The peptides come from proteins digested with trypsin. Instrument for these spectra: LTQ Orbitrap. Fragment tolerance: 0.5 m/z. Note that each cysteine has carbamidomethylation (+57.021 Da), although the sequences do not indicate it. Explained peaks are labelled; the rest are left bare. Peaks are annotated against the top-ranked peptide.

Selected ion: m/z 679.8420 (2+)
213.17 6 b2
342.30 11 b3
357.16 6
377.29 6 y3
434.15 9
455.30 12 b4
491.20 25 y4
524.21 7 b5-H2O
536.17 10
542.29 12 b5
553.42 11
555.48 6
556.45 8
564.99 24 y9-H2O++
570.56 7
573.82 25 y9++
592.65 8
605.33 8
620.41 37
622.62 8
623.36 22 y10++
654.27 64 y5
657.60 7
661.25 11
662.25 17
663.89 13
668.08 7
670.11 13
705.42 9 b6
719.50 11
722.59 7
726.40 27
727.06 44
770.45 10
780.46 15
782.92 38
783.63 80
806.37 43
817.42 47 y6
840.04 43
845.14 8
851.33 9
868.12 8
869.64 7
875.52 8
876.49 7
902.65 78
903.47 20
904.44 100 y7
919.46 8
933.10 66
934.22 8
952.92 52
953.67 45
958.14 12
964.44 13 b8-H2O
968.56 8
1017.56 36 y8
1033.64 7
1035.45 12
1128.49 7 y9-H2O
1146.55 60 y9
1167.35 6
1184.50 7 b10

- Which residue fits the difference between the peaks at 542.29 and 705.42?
  Difference 163.13, in line with tyrosine (Y) (residue mass 163.06).

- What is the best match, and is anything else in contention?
  LVEISYYNMAR
Estimated probability: 99%
Alternative assignments: none close

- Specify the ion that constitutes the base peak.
  What appears at m/z 904.44 is y7, namely the last 7 residues (SYYNMAR), charge 1+.

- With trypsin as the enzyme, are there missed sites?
  Count: 0.

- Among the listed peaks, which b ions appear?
  b2, b3, b4, b5, b6 and b10.

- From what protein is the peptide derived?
  SEC7 domain-containing protein (OsJ_24760, B9FXY3), residues 933 to 943 (other genes whose proteins hold it: 1).